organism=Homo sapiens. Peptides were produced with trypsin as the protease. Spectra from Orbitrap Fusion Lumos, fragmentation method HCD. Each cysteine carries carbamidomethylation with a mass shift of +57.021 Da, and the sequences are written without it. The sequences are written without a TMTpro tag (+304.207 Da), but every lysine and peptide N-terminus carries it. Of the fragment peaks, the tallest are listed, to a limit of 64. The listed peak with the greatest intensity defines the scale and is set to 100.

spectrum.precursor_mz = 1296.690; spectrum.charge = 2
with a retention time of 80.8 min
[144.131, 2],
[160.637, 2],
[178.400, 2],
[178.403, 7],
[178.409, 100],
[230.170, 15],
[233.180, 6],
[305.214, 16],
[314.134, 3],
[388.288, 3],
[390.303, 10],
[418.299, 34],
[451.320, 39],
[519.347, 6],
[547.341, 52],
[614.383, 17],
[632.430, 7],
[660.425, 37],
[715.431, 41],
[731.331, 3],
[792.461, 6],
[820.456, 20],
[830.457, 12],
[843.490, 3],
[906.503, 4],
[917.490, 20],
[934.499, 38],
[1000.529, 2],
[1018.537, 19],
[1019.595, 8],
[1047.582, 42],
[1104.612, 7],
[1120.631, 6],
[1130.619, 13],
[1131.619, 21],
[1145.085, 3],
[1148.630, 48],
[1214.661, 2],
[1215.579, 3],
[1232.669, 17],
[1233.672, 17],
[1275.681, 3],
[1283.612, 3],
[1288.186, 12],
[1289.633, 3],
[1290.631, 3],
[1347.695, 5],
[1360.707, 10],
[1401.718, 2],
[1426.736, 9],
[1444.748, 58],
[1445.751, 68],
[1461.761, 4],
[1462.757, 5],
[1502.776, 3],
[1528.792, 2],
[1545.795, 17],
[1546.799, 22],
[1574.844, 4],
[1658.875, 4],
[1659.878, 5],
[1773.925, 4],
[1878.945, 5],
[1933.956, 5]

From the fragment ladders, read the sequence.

The precursor sits at m/z 1296.690 with charge 2+, so the neutral mass is 2591.365 Da.

From the C-terminus, the y series, with water plus one proton (19.018) as its origin:
y1 451.320: +432.302 = K(+304.21)
y2 614.383: +163.063 = Y
y3 715.431: +101.048 = T
y4 830.457: +115.026 = D
y5 917.490: +87.033 = S
y6 1018.537: +101.047 = T
y7 1131.619: +113.082 = L/I
y8 1232.669: +101.050 = T
y9 1347.695: +115.026 = D
y10 1444.748: +97.053 = P
y11 1545.795: +101.047 = T
y12 1658.875: +113.080 = L/I
MH+ exceeds the last y ion by 933.50, corresponding to a stretch that the mass alone does not identify

The b ions, taken from the N-terminus, build up from a proton (1.007):
b1 418.299: +417.292 = L/I with the terminal +304.21
b2 547.341: +129.042 = E
b3 660.425: +113.084 = L/I
b4 820.456: +160.031 = C(+57.02)
b5 934.499: +114.043 = N
b6 1047.582: +113.083 = L/I
b7 1148.630: +101.048 = T
b9 1360.707: +212.077 = a gap consistent with D + P
b10 1461.761: +101.054 = T
b11 1574.844: +113.083 = L/I

The peptide LEICNLTPDTLTSDTYK is the match, with a theoretical mass of 2591.365 Da. The steps do not tell L from I, so the letters chosen there are not shown by the ladders.

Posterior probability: 99%
Annotation: [(305.214, "tag ion"), (314.134, "internal TPD"), (390.303, "a1"), (418.299, "b1"), (451.320, "y1"), (519.347, "a2"), (547.341, "b2"), (614.383, "y2"), (632.430, "a3"), (660.425, "b3"), (715.431, "y3"), (792.461, "a4"), (820.456, "b4"), (830.457, "y4"), (906.503, "a5"), (917.490, "y5"), (934.499, "b5"), (1000.529, "y6-H2O"), (1018.537, "y6"), (1047.582, "b6"), (1120.631, "a7"), (1130.619, "b7-H2O"), (1131.619, "y7"), (1148.630, "b7"), (1214.661, "y8-H2O"), (1232.669, "y8"), (1233.672, "y8 isotope"), (1288.186, "precursor-NH3++"), (1347.695, "y9"), (1360.707, "b9"), (1426.736, "y10-H2O"), (1444.748, "y10"), (1445.751, "y10 isotope"), (1461.761, "b10"), (1462.757, "b10 isotope"), (1545.795, "y11"), (1546.799, "y11 isotope"), (1574.844, "b11"), (1658.875, "y12"), (1659.878, "y12 isotope")]